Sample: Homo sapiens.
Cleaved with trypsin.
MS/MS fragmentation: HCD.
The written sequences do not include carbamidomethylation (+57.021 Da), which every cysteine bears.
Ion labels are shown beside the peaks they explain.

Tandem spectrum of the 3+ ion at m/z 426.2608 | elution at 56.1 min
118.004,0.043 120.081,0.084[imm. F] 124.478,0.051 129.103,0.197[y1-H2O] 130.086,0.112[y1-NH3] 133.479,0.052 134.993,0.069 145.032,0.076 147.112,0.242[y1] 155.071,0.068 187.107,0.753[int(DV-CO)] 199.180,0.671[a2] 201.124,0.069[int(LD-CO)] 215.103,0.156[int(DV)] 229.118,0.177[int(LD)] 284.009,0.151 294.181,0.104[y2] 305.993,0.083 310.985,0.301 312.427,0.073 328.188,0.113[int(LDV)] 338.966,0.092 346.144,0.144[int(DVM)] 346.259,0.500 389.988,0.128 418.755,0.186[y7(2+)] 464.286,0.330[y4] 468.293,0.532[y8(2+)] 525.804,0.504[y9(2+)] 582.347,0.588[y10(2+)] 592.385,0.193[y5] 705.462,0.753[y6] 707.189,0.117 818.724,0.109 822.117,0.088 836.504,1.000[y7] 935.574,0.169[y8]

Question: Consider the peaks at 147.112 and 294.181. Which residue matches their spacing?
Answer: The residue matching the gap of 147.069 is phenylalanine (F), residue mass 147.068.

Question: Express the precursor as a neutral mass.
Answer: It is 1275.761 Da, since (m/z − 1.00728) × 3 gives that value.

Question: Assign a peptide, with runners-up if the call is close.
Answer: ILDVMLKGLFK
Match probability: 0.99
Next best: none in contention

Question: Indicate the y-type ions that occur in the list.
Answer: y1, y2, y4, y5, y6, y7, y8, y9 and y10.

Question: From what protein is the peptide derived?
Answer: Coiled-coil domain-containing protein 134 (CCDC134, Q9H6E4), residues 65 to 75.

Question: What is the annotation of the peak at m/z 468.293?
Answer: m/z 468.293 corresponds to y8(2+), i.e. the last 8 residues (VMLKGLFK), charge 2+.